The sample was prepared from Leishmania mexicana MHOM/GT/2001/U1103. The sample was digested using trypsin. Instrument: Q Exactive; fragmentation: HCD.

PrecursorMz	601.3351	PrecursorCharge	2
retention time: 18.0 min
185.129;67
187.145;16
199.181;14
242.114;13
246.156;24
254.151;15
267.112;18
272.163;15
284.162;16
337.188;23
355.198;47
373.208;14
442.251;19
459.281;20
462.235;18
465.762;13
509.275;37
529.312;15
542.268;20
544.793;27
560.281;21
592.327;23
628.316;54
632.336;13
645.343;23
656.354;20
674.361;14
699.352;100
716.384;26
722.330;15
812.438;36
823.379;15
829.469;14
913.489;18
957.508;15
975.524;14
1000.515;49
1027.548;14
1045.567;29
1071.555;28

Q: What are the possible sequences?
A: LASTIAGEQRR [almost certain, 99%]

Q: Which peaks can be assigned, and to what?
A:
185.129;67 b(2)
187.145;16 n/a
199.181;14 n/a
242.114;13 n/a
246.156;24 n/a
254.151;15 b(3)-H2O
267.112;18 n/a
272.163;15 b(3)
284.162;16 n/a
337.188;23 n/a
355.198;47 b(4)-H2O
373.208;14 b(4)
442.251;19 y(3)-NH3
459.281;20 y(3)
462.235;18 n/a
465.762;13 y(8)++
509.275;37 y(9)++
529.312;15 n/a
542.268;20 n/a
544.793;27 y(10)++
560.281;21 n/a
592.327;23 precursor-H2O++
628.316;54 y(5)-NH3
632.336;13 n/a
645.343;23 y(5)
656.354;20 n/a
674.361;14 n/a
699.352;100 y(6)-NH3
716.384;26 y(6)
722.330;15 n/a
812.438;36 y(7)-NH3
823.379;15 n/a
829.469;14 y(7)
913.489;18 y(8)-NH3
957.508;15 n/a
975.524;14 n/a
1000.515;49 y(9)-NH3
1027.548;14 b(10)
1045.567;29 n/a
1071.555;28 y(10)-NH3